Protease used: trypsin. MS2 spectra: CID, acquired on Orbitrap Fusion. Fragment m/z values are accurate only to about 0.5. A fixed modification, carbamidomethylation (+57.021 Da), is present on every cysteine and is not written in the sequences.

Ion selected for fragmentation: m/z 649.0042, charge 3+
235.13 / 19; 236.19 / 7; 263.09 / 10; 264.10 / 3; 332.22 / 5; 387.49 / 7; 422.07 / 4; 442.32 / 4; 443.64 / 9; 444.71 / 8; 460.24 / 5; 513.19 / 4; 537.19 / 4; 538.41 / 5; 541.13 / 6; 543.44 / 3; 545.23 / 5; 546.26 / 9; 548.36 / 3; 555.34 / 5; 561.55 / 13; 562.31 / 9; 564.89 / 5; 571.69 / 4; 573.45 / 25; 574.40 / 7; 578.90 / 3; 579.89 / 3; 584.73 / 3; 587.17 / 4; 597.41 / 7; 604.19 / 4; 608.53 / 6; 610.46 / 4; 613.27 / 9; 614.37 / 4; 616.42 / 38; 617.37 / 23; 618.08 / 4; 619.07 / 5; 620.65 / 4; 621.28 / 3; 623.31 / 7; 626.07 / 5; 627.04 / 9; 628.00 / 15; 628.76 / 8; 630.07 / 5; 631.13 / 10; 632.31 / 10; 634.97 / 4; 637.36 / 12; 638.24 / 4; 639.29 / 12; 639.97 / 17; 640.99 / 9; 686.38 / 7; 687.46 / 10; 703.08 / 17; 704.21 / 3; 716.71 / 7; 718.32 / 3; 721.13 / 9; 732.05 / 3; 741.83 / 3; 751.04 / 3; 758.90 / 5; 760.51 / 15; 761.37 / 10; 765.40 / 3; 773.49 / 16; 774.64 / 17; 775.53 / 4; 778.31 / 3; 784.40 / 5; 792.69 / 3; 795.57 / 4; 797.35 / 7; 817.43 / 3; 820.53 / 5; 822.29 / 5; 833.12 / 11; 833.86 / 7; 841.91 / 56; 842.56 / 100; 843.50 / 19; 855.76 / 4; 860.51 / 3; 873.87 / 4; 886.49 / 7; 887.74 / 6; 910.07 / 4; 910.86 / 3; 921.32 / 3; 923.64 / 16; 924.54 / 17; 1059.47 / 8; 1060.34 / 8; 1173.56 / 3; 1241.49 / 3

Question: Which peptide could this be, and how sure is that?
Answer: VYYDKDCDLSIIQGKK
Assignment confidence: 99%

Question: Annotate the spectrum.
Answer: a2 (235.13); b2 (263.09); y3 (332.22); y8^2+ (443.64); y4 (460.24); b4 (541.13); y5 (573.45); y5 13C (574.40); y15^3+ (616.42); y11^2+ (639.29); y6 (686.38); y12^2+ (703.08); y13^2+ (760.51); y7 (773.49); b6 (784.40); y14-18^2+ (833.12); y14^2+ (841.91); y8 (886.49); y15^2+ (923.64); b8 (1059.47)

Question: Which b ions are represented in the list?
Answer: b2, b4, b6 and b8.

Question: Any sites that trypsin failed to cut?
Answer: 2 skipped, after K5 and K15.

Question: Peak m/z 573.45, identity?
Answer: What appears at m/z 573.45 is y5, namely the last 5 residues (IQGKK), charge 1+.